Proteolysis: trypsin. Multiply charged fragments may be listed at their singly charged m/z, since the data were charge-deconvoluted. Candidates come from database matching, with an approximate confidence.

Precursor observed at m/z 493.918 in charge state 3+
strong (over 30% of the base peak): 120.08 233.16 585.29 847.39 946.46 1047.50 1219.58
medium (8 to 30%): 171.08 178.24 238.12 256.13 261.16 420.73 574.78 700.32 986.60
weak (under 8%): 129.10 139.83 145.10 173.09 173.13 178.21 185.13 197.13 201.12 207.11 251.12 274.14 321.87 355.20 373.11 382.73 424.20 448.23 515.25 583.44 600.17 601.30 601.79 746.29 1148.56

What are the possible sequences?
FLATTVFDHSWR (confident, 99%)

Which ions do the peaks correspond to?
120.08: Imm-F; 145.10: internal AT-CO; 173.09: internal AT; 173.13: internal TV-CO; 185.13: internal LA; 201.12: internal TV; 233.16: a2; 256.13: internal ATT-H2O; 261.16: b2; 274.14: internal ATT; 424.20: y6++; 448.23: y3; 515.25: y8-H2O++; 574.78: y9++; 585.29: y4; 601.30: y10-H2O++; 601.79: y10-NH3++; 700.32: y5; 847.39: y6; 946.46: y7; 1047.50: y8; 1148.56: y9; 1219.58: y10

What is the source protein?
U4/U6 small nuclear ribonucleoprotein Prp4 (LOC118278859, A0A9R0E688, Spodoptera frugiperda), residues 364 to 375; number of other genes with the same peptide: 2.